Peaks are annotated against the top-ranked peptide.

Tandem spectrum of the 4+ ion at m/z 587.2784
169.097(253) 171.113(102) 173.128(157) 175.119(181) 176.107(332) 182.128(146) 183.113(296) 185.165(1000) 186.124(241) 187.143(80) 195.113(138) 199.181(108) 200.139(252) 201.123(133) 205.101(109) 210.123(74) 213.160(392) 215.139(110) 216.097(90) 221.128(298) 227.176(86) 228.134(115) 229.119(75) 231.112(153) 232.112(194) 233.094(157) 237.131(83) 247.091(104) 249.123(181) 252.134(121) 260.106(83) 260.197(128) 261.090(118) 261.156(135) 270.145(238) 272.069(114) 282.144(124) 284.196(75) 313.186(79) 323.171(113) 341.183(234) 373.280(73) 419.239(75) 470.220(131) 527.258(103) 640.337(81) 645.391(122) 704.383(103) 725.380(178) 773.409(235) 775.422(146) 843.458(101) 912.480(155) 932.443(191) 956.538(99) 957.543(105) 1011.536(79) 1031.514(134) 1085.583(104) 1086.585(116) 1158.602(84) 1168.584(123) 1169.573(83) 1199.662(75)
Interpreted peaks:
261.156 → y2
527.258 → y4
640.337 → y5
932.443 → y7
1031.514 → y8
1168.584 → y9
725.380 → y12^2
249.123 → b2
231.112 → b2-H2O
221.128 → a2
Leading candidate: FTMEC(+57.02)VEPAIHVYELHENK, probability 0.90
Formula: C104H156N26O32S2 | Error: +1.0 ppm | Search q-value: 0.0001 | Protein: ER membrane protein complex subunit 8 (EMC8, H0Z0Y3) | Protein positions: 118-136 | Taxon: Taeniopygia guttata | Precursor neutral mass: 2345.084 Da

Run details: The material is from Taeniopygia guttata. Gonads dounced in RIPA buffer, 150 µg protein run on NuPAGE gel, 4 molecular-weight fractions per sample, in-gel trypsin digestion, StageTip desalting; EASY-nLC 1200 C18 215-min gradient, Q Exactive HF Top20 DDA, MaxQuant LFQ. Recorded for this sample: run type: fraction series; extract: RIPA buffer protein extract, SDS-PAGE in-gel tryptic digest. Digest: trypsin. Frag. method: HCD.